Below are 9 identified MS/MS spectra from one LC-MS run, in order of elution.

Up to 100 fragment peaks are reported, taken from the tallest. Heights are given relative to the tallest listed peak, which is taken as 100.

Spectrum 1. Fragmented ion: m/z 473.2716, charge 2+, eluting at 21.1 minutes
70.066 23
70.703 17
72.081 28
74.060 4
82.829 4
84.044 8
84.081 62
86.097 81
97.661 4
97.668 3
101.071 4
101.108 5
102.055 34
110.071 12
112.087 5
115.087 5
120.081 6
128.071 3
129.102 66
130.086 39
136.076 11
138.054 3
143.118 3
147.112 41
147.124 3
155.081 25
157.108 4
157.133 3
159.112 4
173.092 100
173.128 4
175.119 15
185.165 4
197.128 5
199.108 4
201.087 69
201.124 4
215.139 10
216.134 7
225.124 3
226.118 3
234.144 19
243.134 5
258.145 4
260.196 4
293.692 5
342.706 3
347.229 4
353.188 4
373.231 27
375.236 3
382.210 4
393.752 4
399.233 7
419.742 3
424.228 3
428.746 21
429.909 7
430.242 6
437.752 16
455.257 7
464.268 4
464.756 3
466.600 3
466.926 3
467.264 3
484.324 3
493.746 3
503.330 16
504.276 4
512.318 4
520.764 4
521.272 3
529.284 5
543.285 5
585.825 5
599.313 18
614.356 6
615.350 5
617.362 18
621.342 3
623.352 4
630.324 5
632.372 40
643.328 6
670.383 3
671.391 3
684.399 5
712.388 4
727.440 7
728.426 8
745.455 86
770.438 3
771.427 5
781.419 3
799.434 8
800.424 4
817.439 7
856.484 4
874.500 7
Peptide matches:
  AELERISK	99%
Mass error: -0.5 ppm | Bonds covered: 7 of 7 | Order not shown by the fragments: none
What each peak is: 147.112 = y1 | 234.144 = y2 | 347.229 = y3 | 503.330 = y4 | 632.372 = y5 | 745.455 = y6 | 373.231 = y6++ | 874.500 = y7 | 437.752 = y7++ | 201.087 = b2 | 599.313 = b5 | 799.434 = b7 | 129.102 = y1-H2O | 130.086 = y1-NH3 | 216.134 = y2-H2O | 614.356 = y5-H2O | 615.350 = y5-NH3 | 727.440 = y6-H2O | 728.426 = y6-NH3 | 856.484 = y7-H2O | 428.746 = y7-H2O++ | 781.419 = b7-H2O | 173.092 = a2 | 464.268 = parent-H2O++ | 464.756 = parent-NH3++ | 173.128 = internal-IS-CO | 201.124 = internal-IS | 215.139 = internal-EL-CO | 225.124 = internal-EL-H2O | 243.134 = internal-EL | 399.233 = internal-LER | 512.318 = internal-LERI | 84.044 = imm E-H2O | 84.081 = imm K-NH3 | 86.097 = imm L/I | 101.108 = imm K | 102.055 = imm E | 112.087 = imm R-NH3

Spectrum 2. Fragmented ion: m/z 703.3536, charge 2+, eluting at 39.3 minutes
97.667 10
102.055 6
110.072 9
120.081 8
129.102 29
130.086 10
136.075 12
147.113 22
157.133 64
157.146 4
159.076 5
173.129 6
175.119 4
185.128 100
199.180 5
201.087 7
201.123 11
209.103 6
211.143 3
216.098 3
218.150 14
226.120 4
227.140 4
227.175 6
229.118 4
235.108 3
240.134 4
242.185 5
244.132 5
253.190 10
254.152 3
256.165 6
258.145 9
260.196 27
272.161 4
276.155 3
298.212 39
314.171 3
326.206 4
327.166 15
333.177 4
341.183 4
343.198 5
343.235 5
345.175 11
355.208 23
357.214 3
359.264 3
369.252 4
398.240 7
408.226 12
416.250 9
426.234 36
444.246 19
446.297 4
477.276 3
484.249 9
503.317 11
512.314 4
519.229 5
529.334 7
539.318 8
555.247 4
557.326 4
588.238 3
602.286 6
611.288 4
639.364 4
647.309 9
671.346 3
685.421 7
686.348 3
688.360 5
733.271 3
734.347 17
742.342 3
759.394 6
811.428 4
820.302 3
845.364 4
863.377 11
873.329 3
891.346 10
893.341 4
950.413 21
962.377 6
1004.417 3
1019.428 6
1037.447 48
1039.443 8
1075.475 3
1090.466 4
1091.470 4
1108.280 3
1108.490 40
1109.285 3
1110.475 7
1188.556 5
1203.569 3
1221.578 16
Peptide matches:
  ALLASSESYEHAK	99%
Mass error: +2.9 ppm | Bonds covered: 11 of 12 | Order not shown by the fragments: A1-L2
What each peak is: 147.113 = y1 | 218.150 = y2 | 355.208 = y3 | 484.249 = y4 | 647.309 = y5 | 734.347 = y6 | 863.377 = y7 | 950.413 = y8 | 1037.447 = y9 | 519.229 = y9++ | 1108.490 = y10 | 1221.578 = y11 | 611.288 = y11++ | 185.128 = b2 | 298.212 = b3 | 369.252 = b4 | 759.394 = b8 | 1188.556 = b11 | 129.102 = y1-H2O | 130.086 = y1-NH3 | 201.123 = y2-NH3 | 845.364 = y7-H2O | 1019.428 = y9-H2O | 1090.466 = y10-H2O | 1091.470 = y10-NH3 | 1203.569 = y11-H2O | 602.286 = y11-H2O++ | 157.133 = a2 | 159.076 = internal-AS | 199.180 = internal-LL-CO | 209.103 = internal-HA | 227.175 = internal-LL | 254.152 = internal-LAS-H2O | 272.161 = internal-LAS | 102.055 = imm E | 110.072 = imm H | 136.075 = imm Y

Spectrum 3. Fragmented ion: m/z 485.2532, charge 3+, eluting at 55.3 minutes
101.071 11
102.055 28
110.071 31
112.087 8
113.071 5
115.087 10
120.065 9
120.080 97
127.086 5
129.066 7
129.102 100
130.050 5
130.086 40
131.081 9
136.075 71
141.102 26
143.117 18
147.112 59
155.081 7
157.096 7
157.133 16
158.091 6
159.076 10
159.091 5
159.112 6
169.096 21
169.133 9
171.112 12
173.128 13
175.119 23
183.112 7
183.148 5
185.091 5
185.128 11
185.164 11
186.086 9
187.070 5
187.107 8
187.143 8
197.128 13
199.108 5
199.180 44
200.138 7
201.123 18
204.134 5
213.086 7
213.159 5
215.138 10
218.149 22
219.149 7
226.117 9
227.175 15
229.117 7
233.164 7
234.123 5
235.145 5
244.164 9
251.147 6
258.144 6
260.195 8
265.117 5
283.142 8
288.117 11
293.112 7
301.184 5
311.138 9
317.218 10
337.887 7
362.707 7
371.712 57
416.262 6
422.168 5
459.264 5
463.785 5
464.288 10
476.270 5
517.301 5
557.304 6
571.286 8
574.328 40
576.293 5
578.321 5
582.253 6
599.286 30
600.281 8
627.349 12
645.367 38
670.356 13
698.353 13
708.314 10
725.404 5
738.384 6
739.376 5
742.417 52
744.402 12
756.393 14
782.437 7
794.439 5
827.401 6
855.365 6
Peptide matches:
  NAREAGVEYFVAK	99%
Mass error: +1.1 ppm | Bonds covered: 9 of 12 | Order not shown by the fragments: R3-G6
What each peak is: 147.112 = y1 | 218.149 = y2 | 317.218 = y3 | 159.112 = y3++ | 464.288 = y4 | 627.349 = y5 | 756.393 = y6 | 670.356 = y12++ | 186.086 = b2 | 599.286 = b6 | 698.353 = b7 | 827.401 = b8 | 129.102 = y1-H2O | 130.086 = y1-NH3 | 200.138 = y2-H2O | 201.123 = y2-NH3 | 738.384 = y6-H2O | 739.376 = y6-NH3 | 582.253 = b6-NH3 | 158.091 = a2 | 102.055 = imm E | 112.087 = imm R-NH3 | 120.080 = imm F | 136.075 = imm Y

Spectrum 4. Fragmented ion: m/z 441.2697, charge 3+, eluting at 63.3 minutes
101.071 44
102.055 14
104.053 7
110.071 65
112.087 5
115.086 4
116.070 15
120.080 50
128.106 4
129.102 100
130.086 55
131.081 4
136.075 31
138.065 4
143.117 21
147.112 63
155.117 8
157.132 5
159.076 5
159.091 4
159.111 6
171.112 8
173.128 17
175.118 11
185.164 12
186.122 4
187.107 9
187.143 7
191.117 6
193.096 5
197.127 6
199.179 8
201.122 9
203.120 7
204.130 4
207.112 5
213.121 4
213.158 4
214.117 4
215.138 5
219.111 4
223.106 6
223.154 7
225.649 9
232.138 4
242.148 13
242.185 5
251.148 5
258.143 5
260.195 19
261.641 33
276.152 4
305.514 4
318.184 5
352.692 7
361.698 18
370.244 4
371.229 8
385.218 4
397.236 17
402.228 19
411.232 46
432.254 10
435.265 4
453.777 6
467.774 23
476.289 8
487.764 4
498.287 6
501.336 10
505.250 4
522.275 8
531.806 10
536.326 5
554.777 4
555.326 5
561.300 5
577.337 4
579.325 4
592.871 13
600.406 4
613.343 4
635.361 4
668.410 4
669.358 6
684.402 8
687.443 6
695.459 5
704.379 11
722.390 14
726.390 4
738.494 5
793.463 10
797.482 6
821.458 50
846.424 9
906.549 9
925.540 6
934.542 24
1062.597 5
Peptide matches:
  HIRDISVIQLK	99%
Mass error: -0.4 ppm | Bonds covered: 10 of 10 | Order not shown by the fragments: none
What each peak is: 147.112 = y1 | 260.195 = y2 | 501.336 = y4 | 600.406 = y5 | 536.326 = y9++ | 592.871 = y10++ | 251.148 = b2 | 204.130 = b3++ | 522.275 = b4 | 261.641 = b4++ | 635.361 = b5 | 318.184 = b5++ | 722.390 = b6 | 361.698 = b6++ | 821.458 = b7 | 411.232 = b7++ | 934.542 = b8 | 467.774 = b8++ | 1062.597 = b9 | 531.806 = b9++ | 129.102 = y1-H2O | 130.086 = y1-NH3 | 242.185 = y2-H2O | 370.244 = y3-H2O | 371.229 = y3-NH3 | 505.250 = b4-NH3 | 704.379 = b6-H2O | 352.692 = b6-H2O++ | 402.228 = b7-H2O++ | 223.154 = a2 | 793.463 = a7 | 906.549 = a8 | 435.265 = parent-H2O+++ | 159.111 = internal-SV-CO | 173.128 = internal-IS-CO | 185.164 = internal-VI-CO | 187.107 = internal-SV | 201.122 = internal-IS | 213.158 = internal-VI | 242.148 = internal-IQ | 385.218 = internal-IRD | 101.071 = imm Q | 110.071 = imm H | 112.087 = imm R-NH3

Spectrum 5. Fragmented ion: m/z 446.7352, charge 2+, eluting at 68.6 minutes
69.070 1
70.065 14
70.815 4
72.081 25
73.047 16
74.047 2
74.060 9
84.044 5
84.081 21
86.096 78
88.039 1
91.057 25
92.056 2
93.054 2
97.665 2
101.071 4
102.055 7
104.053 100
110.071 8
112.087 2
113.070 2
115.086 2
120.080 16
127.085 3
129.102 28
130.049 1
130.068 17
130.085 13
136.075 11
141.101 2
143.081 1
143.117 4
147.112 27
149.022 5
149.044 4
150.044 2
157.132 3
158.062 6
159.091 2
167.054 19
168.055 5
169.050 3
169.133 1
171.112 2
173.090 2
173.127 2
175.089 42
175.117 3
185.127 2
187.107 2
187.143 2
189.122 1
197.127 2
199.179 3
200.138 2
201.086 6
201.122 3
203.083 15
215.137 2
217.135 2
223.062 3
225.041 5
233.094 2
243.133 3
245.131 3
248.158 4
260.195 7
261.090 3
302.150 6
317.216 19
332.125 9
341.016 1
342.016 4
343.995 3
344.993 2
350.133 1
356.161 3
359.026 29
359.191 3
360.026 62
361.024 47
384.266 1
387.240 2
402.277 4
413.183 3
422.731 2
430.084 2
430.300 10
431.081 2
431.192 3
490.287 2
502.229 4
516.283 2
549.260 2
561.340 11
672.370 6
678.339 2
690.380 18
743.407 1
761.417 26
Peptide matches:
  MAEMLGLK	99%
Mass error: +0.1 ppm | Bonds covered: 7 of 7 | Order not shown by the fragments: none
What each peak is: 147.112 = y1 | 260.195 = y2 | 317.216 = y3 | 430.300 = y4 | 561.340 = y5 | 690.380 = y6 | 761.417 = y7 | 203.083 = b2 | 332.125 = b3 | 129.102 = y1-H2O | 130.085 = y1-NH3 | 672.370 = y6-H2O | 743.407 = y7-H2O | 175.089 = a2 | 143.117 = internal-LG-CO | 171.112 = internal-LG | 173.090 = internal-AE-CO | 201.086 = internal-AE | 217.135 = internal-ML-CO | 233.094 = internal-EM-CO | 245.131 = internal-ML | 261.090 = internal-EM | 302.150 = internal-MLG | 431.192 = internal-EMLG | 84.044 = imm E-H2O | 84.081 = imm K-NH3 | 86.096 = imm L/I | 102.055 = imm E | 104.053 = imm M

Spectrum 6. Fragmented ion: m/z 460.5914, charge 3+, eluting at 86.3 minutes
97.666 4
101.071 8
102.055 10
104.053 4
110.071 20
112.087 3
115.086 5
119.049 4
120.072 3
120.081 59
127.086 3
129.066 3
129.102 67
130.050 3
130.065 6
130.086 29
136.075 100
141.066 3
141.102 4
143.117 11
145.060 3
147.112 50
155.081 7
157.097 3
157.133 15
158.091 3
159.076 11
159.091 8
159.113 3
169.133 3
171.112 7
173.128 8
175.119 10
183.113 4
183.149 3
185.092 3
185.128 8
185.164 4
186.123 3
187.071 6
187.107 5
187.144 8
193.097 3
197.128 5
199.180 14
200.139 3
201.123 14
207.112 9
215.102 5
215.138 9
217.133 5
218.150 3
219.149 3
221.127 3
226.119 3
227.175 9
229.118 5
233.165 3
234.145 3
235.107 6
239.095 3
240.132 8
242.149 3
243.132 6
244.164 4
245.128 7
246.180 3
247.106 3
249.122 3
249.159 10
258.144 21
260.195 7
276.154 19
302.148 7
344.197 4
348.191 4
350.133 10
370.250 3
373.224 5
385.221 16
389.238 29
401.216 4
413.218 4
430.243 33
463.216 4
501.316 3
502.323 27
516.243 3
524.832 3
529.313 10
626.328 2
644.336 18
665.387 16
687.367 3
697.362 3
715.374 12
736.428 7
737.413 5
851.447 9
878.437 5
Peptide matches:
  KGPFVDAYLLEK	99%
Mass error: +2.0 ppm | Bonds covered: 10 of 11 | Order not shown by the fragments: P3-F4
What each peak is: 147.112 = y1 | 276.154 = y2 | 389.238 = y3 | 502.323 = y4 | 665.387 = y5 | 736.428 = y6 | 851.447 = y7 | 626.328 = y11++ | 186.123 = b2 | 430.243 = b4 | 529.313 = b5 | 644.336 = b6 | 715.374 = b7 | 878.437 = b8 | 129.102 = y1-H2O | 130.086 = y1-NH3 | 258.144 = y2-H2O | 413.218 = b4-NH3 | 207.112 = b4-NH3++ | 697.362 = b7-H2O | 501.316 = a5 | 127.086 = internal-GP-CO | 155.081 = internal-GP | 159.076 = internal-DA-CO | 187.071 = internal-DA | 187.107 = internal-VD-CO | 199.180 = internal-LL-CO | 215.102 = internal-VD | 215.138 = internal-LE-CO | 217.133 = internal-PF-CO | 227.175 = internal-LL | 235.107 = internal-AY | 243.132 = internal-LE | 245.128 = internal-PF | 302.148 = internal-GPF | 344.197 = internal-PFV | 348.191 = internal-AYL | 350.133 = internal-DAY | 401.216 = internal-GPFV | 463.216 = internal-DAYL | 102.055 = imm E | 120.081 = imm F | 136.075 = imm Y

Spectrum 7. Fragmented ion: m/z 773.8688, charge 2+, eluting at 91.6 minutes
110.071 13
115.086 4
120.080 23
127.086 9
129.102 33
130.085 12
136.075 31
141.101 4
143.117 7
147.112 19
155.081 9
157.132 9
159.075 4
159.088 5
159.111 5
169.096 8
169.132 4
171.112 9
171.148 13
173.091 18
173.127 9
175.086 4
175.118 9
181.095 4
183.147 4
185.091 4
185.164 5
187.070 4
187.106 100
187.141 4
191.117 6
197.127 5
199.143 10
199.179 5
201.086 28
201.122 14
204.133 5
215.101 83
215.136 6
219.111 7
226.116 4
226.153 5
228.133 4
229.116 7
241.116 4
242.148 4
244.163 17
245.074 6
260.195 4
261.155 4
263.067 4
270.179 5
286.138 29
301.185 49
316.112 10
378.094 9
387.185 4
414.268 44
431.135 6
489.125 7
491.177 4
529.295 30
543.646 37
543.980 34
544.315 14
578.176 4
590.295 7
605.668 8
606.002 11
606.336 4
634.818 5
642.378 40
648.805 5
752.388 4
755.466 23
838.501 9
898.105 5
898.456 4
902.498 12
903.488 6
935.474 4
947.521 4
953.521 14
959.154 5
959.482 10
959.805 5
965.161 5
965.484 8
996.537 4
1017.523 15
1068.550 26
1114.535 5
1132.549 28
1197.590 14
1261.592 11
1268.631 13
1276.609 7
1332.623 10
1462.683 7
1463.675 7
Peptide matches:
  DVAEDDM(ox)ILDIGPK	99%
Mass error: -0.1 ppm | Bonds covered: 12 of 13 | Order not shown by the fragments: D1-V2
What each peak is: 147.112 = y1 | 244.163 = y2 | 301.185 = y3 | 414.268 = y4 | 529.295 = y5 | 642.378 = y6 | 755.466 = y7 | 902.498 = y8 | 1017.523 = y9 | 1132.549 = y10 | 1261.592 = y11 | 1332.623 = y12 | 215.101 = b2 | 286.138 = b3 | 129.102 = y1-H2O | 130.085 = y1-NH3 | 226.153 = y2-H2O | 838.501 = y8-CH4SO | 953.521 = y9-CH4SO | 1068.550 = y10-CH4SO | 1114.535 = y10-H2O | 1197.590 = y11-CH4SO | 1268.631 = y12-CH4SO | 187.106 = a2 | 127.086 = internal-GP-CO | 143.117 = internal-VA-CO | 155.081 = internal-GP | 171.112 = internal-VA | 173.091 = internal-AE-CO | 201.086 = internal-AE | 201.122 = internal-LD-CO | 229.116 = internal-LD | 245.074 = internal-ED | 263.067 = internal-DM(ox) | 316.112 = internal-AED | 378.094 = internal-DDM(ox) | 431.135 = internal-AEDD | 491.177 = internal-DDM(ox)I

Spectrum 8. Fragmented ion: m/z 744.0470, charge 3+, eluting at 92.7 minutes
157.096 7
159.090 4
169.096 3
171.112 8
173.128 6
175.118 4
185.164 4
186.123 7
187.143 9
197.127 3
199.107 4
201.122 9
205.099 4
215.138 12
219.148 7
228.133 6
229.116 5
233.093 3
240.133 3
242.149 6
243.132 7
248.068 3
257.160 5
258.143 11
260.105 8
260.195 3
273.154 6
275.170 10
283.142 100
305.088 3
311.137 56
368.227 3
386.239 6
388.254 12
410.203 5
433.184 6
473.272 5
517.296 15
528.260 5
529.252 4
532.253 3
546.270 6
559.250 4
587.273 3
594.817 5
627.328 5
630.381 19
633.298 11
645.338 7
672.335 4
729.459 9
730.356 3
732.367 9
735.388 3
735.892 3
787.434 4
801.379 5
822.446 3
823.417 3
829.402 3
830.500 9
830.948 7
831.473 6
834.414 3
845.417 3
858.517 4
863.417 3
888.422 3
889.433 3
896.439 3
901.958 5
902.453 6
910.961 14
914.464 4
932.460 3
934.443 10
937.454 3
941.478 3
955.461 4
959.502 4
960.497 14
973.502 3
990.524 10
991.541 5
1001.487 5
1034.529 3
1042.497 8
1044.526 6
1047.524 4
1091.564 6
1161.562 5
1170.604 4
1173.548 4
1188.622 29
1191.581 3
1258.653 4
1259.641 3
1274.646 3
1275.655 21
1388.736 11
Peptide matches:
  YFVC(cam)SGKLSPTC(cam)TVIELQK	99%
Mass error: +0.8 ppm | Bonds covered: 14 of 18 | Order not shown by the fragments: Y1-F2, G6-K7, T13-V14, Q18-K19
What each peak is: 275.170 = y2 | 388.254 = y3 | 517.296 = y4 | 630.381 = y5 | 830.500 = y7 | 990.524 = y8 | 1091.564 = y9 | 1188.622 = y10 | 594.817 = y10++ | 1275.655 = y11 | 1388.736 = y12 | 787.434 = y14++ | 830.948 = y15++ | 910.961 = y16++ | 960.497 = y17++ | 311.137 = b2 | 410.203 = b3 | 955.461 = b8 | 1042.497 = b9 | 257.160 = y2-H2O | 258.143 = y2-NH3 | 973.502 = y8-NH3 | 1170.604 = y10-H2O | 901.958 = y16-H2O++ | 902.453 = y16-NH3++ | 937.454 = b8-H2O | 283.142 = a2 | 171.112 = internal-PT-CO | 173.128 = internal-LS-CO | 186.123 = internal-GK | 199.107 = internal-PT | 201.122 = internal-LS | 215.138 = internal-IE-CO | 242.149 = internal-LQ | 243.132 = internal-IE | 248.068 = internal-C(cam)S | 260.105 = internal-VC(cam) | 273.154 = internal-SGK | 305.088 = internal-C(cam)SG | 386.239 = internal-SGKL | 433.184 = internal-C(cam)SGK | 559.250 = internal-PTC(cam)TV | 672.335 = internal-PTC(cam)TVI

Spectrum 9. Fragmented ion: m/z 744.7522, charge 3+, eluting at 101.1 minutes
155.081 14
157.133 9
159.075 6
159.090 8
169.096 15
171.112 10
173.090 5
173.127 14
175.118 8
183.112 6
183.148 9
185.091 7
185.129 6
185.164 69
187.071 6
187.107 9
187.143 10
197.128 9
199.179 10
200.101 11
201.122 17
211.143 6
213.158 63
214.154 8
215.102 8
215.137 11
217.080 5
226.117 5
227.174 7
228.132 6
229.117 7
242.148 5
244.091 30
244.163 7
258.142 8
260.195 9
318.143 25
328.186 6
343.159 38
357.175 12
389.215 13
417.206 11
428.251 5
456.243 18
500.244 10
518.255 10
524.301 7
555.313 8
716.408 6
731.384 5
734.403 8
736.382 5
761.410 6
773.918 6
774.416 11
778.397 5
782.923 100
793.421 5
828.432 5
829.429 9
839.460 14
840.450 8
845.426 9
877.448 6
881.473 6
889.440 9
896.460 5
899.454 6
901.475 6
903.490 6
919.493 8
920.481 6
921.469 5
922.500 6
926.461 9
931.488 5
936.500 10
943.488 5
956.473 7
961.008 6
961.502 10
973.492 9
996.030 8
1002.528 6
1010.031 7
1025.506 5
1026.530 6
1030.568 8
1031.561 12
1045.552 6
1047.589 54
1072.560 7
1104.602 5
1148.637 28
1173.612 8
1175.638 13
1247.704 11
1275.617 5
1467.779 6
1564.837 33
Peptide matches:
  VLVDQIPGYVTPQGRTFTLK	99%
Mass error: +1.5 ppm | Bonds covered: 12 of 19 | Order not shown by the fragments: V1-L2, G8-Y9, P12-G14, R15-F17, L19-K20
What each peak is: 260.195 = y2 | 1047.589 = y9 | 524.301 = y9++ | 1148.637 = y10 | 1247.704 = y11 | 734.403 = y13++ | 1564.837 = y14 | 782.923 = y14++ | 839.460 = y15++ | 903.490 = y16++ | 961.008 = y17++ | 213.158 = b2 | 555.313 = b5 | 1467.779 = b14 | 936.500 = b17++ | 1030.568 = y9-NH3 | 773.918 = y14-H2O++ | 774.416 = y14-NH3++ | 185.164 = a2 | 318.143 = internal-PGY | 328.186 = internal-LVD | 343.159 = internal-VDQ | 357.175 = internal-DQI | 456.243 = internal-LVDQ | 518.255 = internal-PGYVT | 961.502 = y17++ isotope

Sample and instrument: Protease for the digest: trypsin. The instrument in this experiment was Q Exactive Plus; ions were fragmented by HCD.